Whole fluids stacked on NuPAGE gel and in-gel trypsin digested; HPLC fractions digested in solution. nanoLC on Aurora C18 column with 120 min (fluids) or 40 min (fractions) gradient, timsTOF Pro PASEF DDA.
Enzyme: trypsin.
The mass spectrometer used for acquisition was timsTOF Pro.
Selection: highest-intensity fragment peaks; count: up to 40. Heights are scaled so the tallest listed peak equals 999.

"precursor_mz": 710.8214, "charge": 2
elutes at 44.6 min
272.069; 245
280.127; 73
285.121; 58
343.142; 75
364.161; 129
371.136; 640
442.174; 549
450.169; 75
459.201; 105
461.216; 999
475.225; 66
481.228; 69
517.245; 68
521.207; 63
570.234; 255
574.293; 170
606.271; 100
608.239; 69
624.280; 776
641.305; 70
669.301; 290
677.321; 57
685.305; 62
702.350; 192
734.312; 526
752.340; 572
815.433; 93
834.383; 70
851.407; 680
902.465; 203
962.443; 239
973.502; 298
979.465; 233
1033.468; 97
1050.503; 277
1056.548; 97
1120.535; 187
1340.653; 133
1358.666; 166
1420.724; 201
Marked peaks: 364.161: y3 +C(cam)GK, 461.216: y4 +P, 624.280: y5 +Y, 752.340: y6 +Q, 851.407: y7 +V, 979.465: y8 +Q, 1050.503: y9 +A, 272.069: b2 +(pyro)-QC(cam), 371.136: b3 +V, 442.174: b4 +A, 570.234: b5 +Q, 669.301: b6 +V, 834.383: y7-NH3, 962.443: y8-NH3, 1033.468: y9-NH3, 517.245: y9-NH3++, 343.142: a3, 641.305: a6, 459.201: C(cam)VAQ internal
Top candidate: (pyro)-QC(cam)VAQVQYPC(cam)GK (confidence 99%)
Mods: cyclisation to pyroglutamate on the N-terminus, carbamidomethylation on C2 and carbamidomethylation on C10 | Monoisotopic mass: 1419.6275 Da | Error: +0.5 ppm | Intensity explained: 68% | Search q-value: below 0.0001 | Precursor neutral mass: 1419.628 Da | Order not shown by the fragments: Q1-C2, C10-K12